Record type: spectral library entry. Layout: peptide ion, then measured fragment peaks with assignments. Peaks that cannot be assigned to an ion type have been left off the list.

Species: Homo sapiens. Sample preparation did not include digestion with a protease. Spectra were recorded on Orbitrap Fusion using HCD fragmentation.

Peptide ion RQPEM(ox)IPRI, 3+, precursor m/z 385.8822
(86.096 28) [imm. L/I]
(112.087 7) [imm. R-NH3]
(191.613 5) [b3^2+]
(193.132 8) [y3^2+]
(199.108 9) [PE-CO internal]
(209.092 3) [PE-H2O internal]
(226.119 3) [QP internal]
(227.103 7) [PE internal]
(254.161 12) [PR internal]
(256.135 7) [b4^2+]
(257.172 16) [a2]
(268.140 11) [b2-NH3]
(271.177 9) [y2-NH3]
(285.167 100) [b2]
(288.203 4) [y2]
(320.647 6) [b5-H2O^2+]
(323.191 4) [y5^2+]
(329.653 29) [b5^2+]
(356.128 3) [PEM(ox)-H2O internal]
(364.549 22) [parent-CH4SO^3+]
(368.229 10) [y3-NH3]
(374.138 17) [PEM(ox) internal]
(436.239 4) [y7^2+]
(483.267 17) [a4]
(494.236 3) [b4-NH3]
(498.340 36) [y4]
(511.262 54) [b4]
(581.377 12) [y5-CH4SO]
(594.300 8) [b5-CH4SO]
(640.287 7) [b5-H2O]
(645.375 27) [y5]
(658.297 50) [b5]
(771.380 3) [b6]
Est. probability: 0.99